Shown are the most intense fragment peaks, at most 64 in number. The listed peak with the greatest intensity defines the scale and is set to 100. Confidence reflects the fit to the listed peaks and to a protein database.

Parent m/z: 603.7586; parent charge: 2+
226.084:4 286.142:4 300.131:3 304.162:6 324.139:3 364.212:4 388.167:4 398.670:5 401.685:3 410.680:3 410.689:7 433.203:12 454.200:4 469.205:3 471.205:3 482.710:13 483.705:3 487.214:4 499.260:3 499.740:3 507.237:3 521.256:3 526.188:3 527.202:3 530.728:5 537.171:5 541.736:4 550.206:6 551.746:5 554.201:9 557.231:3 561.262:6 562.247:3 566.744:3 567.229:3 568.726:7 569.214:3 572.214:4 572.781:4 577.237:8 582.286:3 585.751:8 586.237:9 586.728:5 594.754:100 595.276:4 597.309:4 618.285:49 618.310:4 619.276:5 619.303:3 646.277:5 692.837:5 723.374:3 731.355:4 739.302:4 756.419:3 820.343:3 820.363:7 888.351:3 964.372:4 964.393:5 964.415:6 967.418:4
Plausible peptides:
1. QNGSW(ox)GQEER | 0.90
Mods: oxidation on W5
Chemical formula: C48H71N17O20
Mass error: -2.9 ppm
Intensity explained: 52%
Stretches of unproven order: Q1-N2, E9-R10
Identified fragments:
- 226.084: b2-NH3
- 300.131: b3
- 304.162: y2
- 401.685: y6-H2O++
- 410.680: y6++
- 433.203: y3
- 454.200: y7++
- 482.710: y8++
- 530.728: y9-H2O++
- 561.262: y4
- 572.214: b5-NH3
- 594.754: parent-H2O++
- 618.285: y5
- 820.363: y6
- 964.415: y8

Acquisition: The sample was taken from Bos taurus. Sample conditions: material: feces; setting: rewilded free-ranging herd, forest and coastal foraging; extract: microbial cell protein, in-gel tryptic digest. Protease for the digest: trypsin. The measurements were made on timsTOF Pro.